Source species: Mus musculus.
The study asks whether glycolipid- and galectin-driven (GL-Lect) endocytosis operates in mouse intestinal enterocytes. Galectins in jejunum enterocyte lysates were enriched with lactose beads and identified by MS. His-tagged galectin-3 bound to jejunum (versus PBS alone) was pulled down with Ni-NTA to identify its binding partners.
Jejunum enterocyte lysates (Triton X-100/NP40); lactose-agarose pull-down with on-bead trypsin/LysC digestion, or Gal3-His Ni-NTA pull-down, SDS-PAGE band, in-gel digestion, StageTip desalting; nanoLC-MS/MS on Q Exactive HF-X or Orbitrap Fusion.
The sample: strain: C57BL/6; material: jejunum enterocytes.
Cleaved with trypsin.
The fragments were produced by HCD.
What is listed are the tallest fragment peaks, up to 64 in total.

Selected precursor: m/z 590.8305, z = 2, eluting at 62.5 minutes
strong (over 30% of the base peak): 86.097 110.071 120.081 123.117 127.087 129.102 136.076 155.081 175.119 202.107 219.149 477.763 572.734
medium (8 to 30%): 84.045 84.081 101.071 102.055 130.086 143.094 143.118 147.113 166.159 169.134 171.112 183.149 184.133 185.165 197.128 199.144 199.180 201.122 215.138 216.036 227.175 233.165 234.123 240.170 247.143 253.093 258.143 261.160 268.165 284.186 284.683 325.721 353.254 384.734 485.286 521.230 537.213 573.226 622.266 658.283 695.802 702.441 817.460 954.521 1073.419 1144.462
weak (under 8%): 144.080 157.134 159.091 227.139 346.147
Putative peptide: unidentified
Measured neutral mass: 1179.646 Da